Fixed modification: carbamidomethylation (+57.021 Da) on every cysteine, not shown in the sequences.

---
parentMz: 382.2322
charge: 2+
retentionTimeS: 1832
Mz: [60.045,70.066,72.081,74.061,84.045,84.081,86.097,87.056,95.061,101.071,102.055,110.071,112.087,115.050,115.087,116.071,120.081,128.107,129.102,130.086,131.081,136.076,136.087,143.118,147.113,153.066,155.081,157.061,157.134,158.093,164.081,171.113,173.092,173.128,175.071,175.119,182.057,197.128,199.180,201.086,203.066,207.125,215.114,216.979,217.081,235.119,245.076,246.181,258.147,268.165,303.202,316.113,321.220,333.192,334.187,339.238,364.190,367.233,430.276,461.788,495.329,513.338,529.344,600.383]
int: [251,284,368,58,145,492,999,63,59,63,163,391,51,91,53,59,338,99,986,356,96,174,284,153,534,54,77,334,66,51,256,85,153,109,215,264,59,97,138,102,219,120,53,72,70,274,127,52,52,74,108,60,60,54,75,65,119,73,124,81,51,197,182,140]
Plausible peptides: {"(+26)-HAVVVGR": "85%"}
Modifications: an acetaldehyde adduct on the N-terminus; Calculated mass: 762.4501 Da; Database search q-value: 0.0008; From protein: C-1-tetrahydrofolate synthase, cytoplasmic (Mthfd1, Q922D8); Residues: 167-173; Taxon: Mus musculus; Precursor neutral mass: 762.450 Da; Residues the ladder does not order: V4-G6
Peak annotations: y1 (175.119); y4 (430.276); y5 (529.344); y6 (600.383); b1 (164.081); b2 (235.119); b3 (334.187); y1-NH3 (158.093); y2-NH3 (215.114); a1 (136.087); a2 (207.125); imm. V (72.081); imm. H (110.071); imm. R-NH3 (112.087)

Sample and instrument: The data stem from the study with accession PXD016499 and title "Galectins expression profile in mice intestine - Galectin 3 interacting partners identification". Sample origin: Mus musculus. Sample details: strain: C57BL/6; material: jejunum enterocytes. Cleaved with trypsin. The fragments were produced by HCD.